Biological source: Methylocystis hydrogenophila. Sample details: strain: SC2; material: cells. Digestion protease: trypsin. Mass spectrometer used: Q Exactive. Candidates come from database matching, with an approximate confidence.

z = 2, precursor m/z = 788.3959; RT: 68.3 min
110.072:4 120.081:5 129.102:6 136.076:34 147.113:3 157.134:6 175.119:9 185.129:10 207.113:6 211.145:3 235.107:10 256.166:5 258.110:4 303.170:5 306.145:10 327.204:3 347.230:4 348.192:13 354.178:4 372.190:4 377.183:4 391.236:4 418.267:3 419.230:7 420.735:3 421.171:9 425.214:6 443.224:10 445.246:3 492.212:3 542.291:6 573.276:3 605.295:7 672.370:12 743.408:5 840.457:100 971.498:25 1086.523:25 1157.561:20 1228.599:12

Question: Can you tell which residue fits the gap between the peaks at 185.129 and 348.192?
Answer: The separation is 163.063, consistent with tyrosine (Y) at residue mass 163.063.

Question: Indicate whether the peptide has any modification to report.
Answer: No reportable modification.

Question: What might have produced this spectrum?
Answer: LAYAADMPSPAEALR (0.99)

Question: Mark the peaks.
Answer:
mz,ion
175.119,y1
743.408,y7
840.457,y8
420.735,y8(2+)
971.498,y9
1086.523,y10
1157.561,y11
1228.599,y12
185.129,b2
348.192,b3
419.230,b4
605.295,b6
542.291,y5-NH3
157.134,a2
391.236,a4
207.113,internal AY-CO
235.107,internal AY
258.110,internal AAD
306.145,internal AYA
377.183,internal AYAA
421.171,internal YAAD
136.076,imm Y

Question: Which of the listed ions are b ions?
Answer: b2, b3, b4 and b6.